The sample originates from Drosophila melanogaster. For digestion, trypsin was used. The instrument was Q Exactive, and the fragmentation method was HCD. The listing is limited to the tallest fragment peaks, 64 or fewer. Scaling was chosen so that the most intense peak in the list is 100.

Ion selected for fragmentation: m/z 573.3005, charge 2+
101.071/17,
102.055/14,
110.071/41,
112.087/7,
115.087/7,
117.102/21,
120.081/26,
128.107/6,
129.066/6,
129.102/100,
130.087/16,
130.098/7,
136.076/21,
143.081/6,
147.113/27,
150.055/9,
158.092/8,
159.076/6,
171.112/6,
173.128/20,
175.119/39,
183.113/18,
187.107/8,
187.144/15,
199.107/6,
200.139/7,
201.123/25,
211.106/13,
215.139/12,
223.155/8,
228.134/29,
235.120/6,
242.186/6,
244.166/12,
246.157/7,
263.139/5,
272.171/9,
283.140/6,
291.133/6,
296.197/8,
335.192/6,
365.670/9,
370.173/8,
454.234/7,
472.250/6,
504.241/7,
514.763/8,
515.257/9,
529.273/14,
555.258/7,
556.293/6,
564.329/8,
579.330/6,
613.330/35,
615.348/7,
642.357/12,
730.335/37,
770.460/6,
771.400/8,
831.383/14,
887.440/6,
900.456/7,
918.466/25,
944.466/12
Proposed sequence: VQFEIGHTSK, probability 99%
Monoisotopic mass: 1144.5877 Da
Mass error: -1.1 ppm
Explained intensity: 44%
Backbone bonds with an ion: 7 of 9
Source protein: ENL/AF9-related, isoform B (ear, A0A0B4KG69)
Order not fixed by the main ion series: V1-Q2, T8-S9
Annotation: {"101.07": "Imm-Q", "102.06": "Imm-E", "110.07": "Imm-H", "120.08": "Imm-F", "129.10": "y1-H2O", "130.09": "y1-NH3", "147.11": "y1", "200.14": "a2", "211.11": "b2-NH3", "228.13": "b2", "335.19": "y3", "472.25": "y4", "504.24": "b4", "514.76": "y9-H2O²⁺", "515.26": "y9-NH3²⁺", "529.27": "y5", "642.36": "y6", "771.40": "y7", "900.46": "y8-H2O", "918.47": "y8"}